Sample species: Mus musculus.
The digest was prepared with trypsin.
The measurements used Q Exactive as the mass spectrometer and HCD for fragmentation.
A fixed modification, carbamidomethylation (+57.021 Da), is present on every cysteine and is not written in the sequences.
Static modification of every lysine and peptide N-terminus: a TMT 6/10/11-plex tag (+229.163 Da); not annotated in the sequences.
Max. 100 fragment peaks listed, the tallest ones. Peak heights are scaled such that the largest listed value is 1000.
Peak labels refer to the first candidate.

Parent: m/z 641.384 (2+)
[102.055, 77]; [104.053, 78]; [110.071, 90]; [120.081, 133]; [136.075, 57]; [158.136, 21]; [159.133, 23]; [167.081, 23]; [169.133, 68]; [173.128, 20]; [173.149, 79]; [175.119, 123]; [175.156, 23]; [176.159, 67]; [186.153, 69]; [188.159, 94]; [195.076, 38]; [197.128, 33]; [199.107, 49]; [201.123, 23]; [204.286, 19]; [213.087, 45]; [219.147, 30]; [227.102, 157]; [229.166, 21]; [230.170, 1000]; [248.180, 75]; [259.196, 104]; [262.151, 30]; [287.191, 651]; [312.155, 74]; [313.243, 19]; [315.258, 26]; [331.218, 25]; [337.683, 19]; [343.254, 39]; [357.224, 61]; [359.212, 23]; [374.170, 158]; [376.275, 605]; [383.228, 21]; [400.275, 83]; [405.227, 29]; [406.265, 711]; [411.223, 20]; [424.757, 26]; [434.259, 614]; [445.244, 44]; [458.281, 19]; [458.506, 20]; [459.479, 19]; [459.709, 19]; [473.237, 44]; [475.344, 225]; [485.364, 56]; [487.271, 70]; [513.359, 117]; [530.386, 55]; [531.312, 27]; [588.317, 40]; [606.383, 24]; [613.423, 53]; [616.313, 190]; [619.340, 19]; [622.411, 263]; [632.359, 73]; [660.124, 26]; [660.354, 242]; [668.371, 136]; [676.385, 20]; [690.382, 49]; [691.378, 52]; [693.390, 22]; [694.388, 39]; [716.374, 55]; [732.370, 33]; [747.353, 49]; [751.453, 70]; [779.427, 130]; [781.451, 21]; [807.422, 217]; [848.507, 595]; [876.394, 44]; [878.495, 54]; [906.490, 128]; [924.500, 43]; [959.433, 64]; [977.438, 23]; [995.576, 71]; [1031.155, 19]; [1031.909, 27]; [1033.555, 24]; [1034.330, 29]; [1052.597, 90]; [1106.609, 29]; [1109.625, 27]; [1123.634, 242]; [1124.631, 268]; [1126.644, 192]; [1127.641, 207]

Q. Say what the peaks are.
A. 376.275 is y1+, 475.344 is y2+, 622.411 is y3+, 751.453 is y4+, 848.507 is y5+, 424.757 is y5++, 995.576 is y6+, 287.191 is b1+, 434.259 is b2+, 531.312 is b3+, 660.354 is b4+, 807.422 is b5+, 906.490 is b6+, 259.196 is a1+, 406.265 is a2+, 632.359 is a4+, 779.427 is a5+, 878.495 is a6+, 199.107 is internal PE-CO, 227.102 is internal PE, 374.170 is internal FPE, 473.237 is internal PEFV, 102.055 is imm. E, 120.081 is imm. F, 230.170 is whole tag

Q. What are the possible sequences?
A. {"GFPEFVK": "confident"}

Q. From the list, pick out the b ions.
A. b1, b2, b3, b4, b5 and b6.

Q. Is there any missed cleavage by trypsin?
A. There are none.

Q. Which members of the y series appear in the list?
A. y1, y2, y3, y4, y5 and y6.